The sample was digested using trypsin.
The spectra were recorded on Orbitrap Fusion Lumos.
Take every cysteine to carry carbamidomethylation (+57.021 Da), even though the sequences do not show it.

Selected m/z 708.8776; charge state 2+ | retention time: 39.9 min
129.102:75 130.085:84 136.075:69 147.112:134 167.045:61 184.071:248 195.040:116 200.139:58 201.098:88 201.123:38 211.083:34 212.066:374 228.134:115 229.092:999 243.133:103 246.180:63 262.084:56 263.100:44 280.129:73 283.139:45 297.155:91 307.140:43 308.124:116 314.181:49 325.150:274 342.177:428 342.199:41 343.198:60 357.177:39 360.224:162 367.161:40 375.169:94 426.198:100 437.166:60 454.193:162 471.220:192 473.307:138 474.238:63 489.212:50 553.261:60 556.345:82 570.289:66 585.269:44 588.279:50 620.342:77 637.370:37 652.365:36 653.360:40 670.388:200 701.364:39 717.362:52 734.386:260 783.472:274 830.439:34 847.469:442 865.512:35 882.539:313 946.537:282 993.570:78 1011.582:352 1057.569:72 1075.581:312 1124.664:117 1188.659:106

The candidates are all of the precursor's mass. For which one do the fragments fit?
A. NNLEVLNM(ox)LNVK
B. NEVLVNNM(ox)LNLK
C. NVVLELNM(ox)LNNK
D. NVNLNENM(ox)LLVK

Option: A; peptide: NNLEVLNM(ox)LNVK.

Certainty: 0.99
Identified fragments:
229.092,b2+
847.469,y7+
342.177,b3+
212.066,b2-NH3+
1011.582,y9-CH4SO+
882.539,y8-CH4SO+
1075.581,y9+
946.537,y8+
783.472,y7-CH4SO+
325.150,b3-NH3+
734.386,y6+
670.388,y6-CH4SO+
471.220,b4+
360.224,y3+
454.193,b4-NH3+
473.307,y4+
147.112,y1+
1124.664,y10-CH4SO+
228.134,NL internal
1188.659,y10+
243.133,LE internal
375.169,LNM(ox) internal
201.098,a2+
130.085,y1-NH3+
556.345,y5-CH4SO+
620.342,y5+
129.102,y1-H2O+
1057.569,y9-H2O+
570.289,b5+
474.238,VLNM(ox) internal
246.180,y2+
343.198,y3-NH3+
553.261,b5-NH3+
200.139,NL-CO internal
262.084,NM(ox) internal
717.362,y6-NH3+
489.212,NM(ox)LN internal
314.181,a3+
342.199,LEV internal
357.177,NLE internal
830.439,y7-NH3+
211.083,b2-H2O+